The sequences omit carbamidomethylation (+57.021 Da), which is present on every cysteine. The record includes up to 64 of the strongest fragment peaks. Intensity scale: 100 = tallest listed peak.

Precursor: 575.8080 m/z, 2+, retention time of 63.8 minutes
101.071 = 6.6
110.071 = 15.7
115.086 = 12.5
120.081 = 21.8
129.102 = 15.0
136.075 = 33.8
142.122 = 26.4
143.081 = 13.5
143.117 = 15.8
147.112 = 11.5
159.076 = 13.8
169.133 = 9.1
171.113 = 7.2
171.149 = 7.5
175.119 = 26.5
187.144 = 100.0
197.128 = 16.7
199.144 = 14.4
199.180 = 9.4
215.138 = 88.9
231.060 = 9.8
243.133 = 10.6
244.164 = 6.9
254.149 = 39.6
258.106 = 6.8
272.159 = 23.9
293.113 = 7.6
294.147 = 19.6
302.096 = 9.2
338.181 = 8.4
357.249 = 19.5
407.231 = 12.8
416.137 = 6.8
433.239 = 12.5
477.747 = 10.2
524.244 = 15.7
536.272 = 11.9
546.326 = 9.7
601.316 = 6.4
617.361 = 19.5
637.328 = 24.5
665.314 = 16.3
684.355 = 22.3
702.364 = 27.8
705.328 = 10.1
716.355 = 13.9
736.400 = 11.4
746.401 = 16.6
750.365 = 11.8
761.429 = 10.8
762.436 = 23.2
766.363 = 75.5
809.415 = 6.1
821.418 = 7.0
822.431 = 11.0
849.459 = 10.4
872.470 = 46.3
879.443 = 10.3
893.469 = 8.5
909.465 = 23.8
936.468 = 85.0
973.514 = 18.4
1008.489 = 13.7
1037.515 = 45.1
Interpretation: ITGITEEIM[+15.9949]K - 99%
Calculated mass: 1149.5951 Da; Error: +5.5 ppm; Share of listed intensity explained: 56%; Neutral mass: 1149.601 Da
Fragment ions:
147.112 → y1
294.147 → y2
407.231 → y3
536.272 → y4
665.314 → y5
766.363 → y6
879.443 → y7
936.468 → y8
1037.515 → y9
215.138 → b2
272.159 → b3
129.102 → y1-H2O
601.316 → y5-CH4SO
702.364 → y6-CH4SO
872.470 → y8-CH4SO
973.514 → y9-CH4SO
197.128 → b2-H2O
254.149 → b3-H2O
187.144 → a2
244.164 → a3
143.117 → internal GI-CO
159.076 → internal TG
171.113 → internal GI
Apparently also in the isolation window: ELYEAISQAK [z=2] - b2 243.133, y4 433.239, y5 546.326, y6 617.361, y7 746.401, y8 909.465

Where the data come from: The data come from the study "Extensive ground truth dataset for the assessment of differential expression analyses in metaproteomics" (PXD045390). Proteins were digested with trypsin. MS instrument: Orbitrap Exploris 480 | fragmentation: HCD.